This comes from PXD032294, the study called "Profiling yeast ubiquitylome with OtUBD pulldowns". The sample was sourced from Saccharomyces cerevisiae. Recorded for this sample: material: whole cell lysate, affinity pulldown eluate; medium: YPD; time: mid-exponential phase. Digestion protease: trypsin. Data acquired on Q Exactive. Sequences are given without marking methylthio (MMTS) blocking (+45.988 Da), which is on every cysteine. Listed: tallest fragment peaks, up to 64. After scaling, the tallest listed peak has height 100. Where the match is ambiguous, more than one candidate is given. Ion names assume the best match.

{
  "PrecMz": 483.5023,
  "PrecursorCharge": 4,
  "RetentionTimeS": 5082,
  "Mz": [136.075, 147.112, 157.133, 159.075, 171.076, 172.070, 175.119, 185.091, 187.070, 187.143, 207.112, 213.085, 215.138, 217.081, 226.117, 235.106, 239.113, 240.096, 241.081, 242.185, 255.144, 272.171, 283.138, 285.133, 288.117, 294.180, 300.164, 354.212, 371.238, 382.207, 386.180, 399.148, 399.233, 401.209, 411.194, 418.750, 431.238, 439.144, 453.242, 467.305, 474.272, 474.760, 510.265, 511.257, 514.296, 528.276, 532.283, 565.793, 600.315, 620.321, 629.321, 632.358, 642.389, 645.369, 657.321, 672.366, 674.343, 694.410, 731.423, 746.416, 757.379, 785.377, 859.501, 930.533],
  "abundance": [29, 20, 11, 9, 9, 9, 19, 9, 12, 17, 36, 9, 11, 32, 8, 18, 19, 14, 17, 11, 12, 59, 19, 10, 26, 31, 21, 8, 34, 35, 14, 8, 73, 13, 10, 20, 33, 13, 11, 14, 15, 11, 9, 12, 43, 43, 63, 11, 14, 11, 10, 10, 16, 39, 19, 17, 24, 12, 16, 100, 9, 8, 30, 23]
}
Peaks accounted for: 746.42 [y6], 399.23 [b4], 532.28 [y4], 272.17 [a3], 528.28 [b5], 645.37 [y5], 382.21 [b4-NH3], 371.24 [a4], 431.24 [y3], 217.08 [int(TD)], 294.18 [y2], 859.50 [y7], 288.12 [int(TDA)], 930.53 [y8], 300.16 [b3], 147.11 [y1], 239.11 [int(TH)], 657.32 [b6], 283.14 [b3-NH3], 187.14 [int(LT-CO)], 386.18 [int(THF)], 187.07 [int(DA)], 453.24 [int(TITH)], 215.14 [int(LT)], 285.13 [int(HF)], 629.32 [y11-NH3++], 159.08 [int(DA-CO)], 757.38 [a7], 510.27 [b5-H2O], 172.07 [int(GN)], 785.38 [b7]
Leading candidate: KGNVEEQTDALTITHFK - very strong
Precursor error: +0.3 ppm
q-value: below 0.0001
Protein match: Reduced viability upon starvation protein 167 (RVS167, P39743)
Location: 260-276
Protein's organism: Saccharomyces cerevisiae